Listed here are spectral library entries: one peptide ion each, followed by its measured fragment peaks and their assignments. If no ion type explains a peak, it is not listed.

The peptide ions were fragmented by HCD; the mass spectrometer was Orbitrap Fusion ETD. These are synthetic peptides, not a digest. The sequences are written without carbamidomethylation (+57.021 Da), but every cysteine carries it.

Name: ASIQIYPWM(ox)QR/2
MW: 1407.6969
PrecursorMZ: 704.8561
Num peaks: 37
101.071 13 Q immonium
136.075 6 Y immonium
159.076 4 b2
173.128 4 internal-SI-CO
175.118 3 y1
201.123 3 internal-SI
214.154 7 internal-IQ-CO
242.149 35 internal-IQ
254.149 27 b3-H2O
272.159 7 b3
303.178 4 y2
311.170 4 internal-SIQ-H2O
329.182 9 internal-SIQ
355.236 5 internal-IQI
367.177 14 y5++
382.207 7 b4-H2O
383.194 3 b4-NH3
400.219 28 b4
405.216 3 internal-QIY
442.265 3 internal-SIQI
448.707 5 y6++
485.308 5 a5
495.293 7 b5-H2O
496.281 2 b5-NH3
513.304 10 b5
636.292 6 y4
669.346 46 y5-CH4SO
716.317 4 y5-NH3
733.344 100 y5
832.409 55 y6-CH4SO
879.378 3 y6-NH3
896.407 95 y6
945.493 28 y7-CH4SO
1009.490 42 y7
1073.550 12 y8-CH4SO
1120.513 5 y8-NH3
1137.549 17 y8
Assignment confidence: near certain

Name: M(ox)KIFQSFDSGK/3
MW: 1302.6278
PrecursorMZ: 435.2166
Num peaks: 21
101.071 9 Q immonium
120.081 100 F immonium
129.102 25 y1-H2O
130.086 7 y1-NH3
147.113 18 y1
186.123 5 y2-H2O
204.134 22 y2
212.140 4 b2-CH4SO
276.136 15 b2
277.134 6 y5++
291.166 60 y3
325.223 4 b3-CH4SO
388.179 8 y4-H2O
389.165 4 y4-NH3
389.220 23 b3
406.192 67 y4
536.290 10 b4
553.257 35 y5
622.289 8 y6-H2O
640.292 59 y6
751.323 12 y7-NH3
Assignment confidence: near certain